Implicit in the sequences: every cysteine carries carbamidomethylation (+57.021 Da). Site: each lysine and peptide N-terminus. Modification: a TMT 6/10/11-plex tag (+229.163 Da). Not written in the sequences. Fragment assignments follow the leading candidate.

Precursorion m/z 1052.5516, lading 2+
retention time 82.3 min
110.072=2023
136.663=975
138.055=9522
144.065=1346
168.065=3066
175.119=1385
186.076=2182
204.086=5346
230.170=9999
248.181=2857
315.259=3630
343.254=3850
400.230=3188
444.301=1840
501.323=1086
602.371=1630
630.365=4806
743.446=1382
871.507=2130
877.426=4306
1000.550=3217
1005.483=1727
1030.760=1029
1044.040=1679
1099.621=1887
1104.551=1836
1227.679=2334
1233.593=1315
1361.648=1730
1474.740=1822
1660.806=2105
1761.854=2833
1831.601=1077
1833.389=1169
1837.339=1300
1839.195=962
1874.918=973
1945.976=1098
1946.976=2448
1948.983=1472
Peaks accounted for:
mz,ion
175.119,y1
400.230,y4
877.426,y8
1005.483,y9
1104.551,y10
1233.593,y11
1361.648,y12
1474.740,y13
1660.806,y15
1761.854,y16
343.254,b1
444.301,b2
501.323,b3
630.365,b4
743.446,b5
871.507,b6
1000.550,b7
1099.621,b8
1227.679,b9
315.259,a1
602.371,a4
1044.040,precursor-NH3^2
110.072,H immonium
230.170,whole tag
Leading candidate: LTGELQEVQPNHEAGPR [almost certain, 99%]
Mods: only the fixed ones | Molecular formula: C87[13C]4H147N26[15N]O30 | Calculated mass: 2103.0912 Da | Mass error: -1.2 ppm | Cleavages seen: 11 of 16 | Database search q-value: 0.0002 | Protein: Golgi integral membrane protein 4 (Golim4, Q8BXA1) | Position in protein: 248-264 | Organism: Mus musculus | Precursor neutral mass: 2103.089 Da

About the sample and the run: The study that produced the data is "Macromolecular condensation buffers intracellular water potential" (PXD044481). Sampled organism(s): Mus musculus. Experimental condition: material: primary lung fibroblasts; tmt channels: control, hypoosmotic, hyperosmotic, low temperature, high temperature (duplicates) mixed in one run. Proteolytic enzyme: trypsin. Acquisition details: instrument Q Exactive, fragmentation HCD.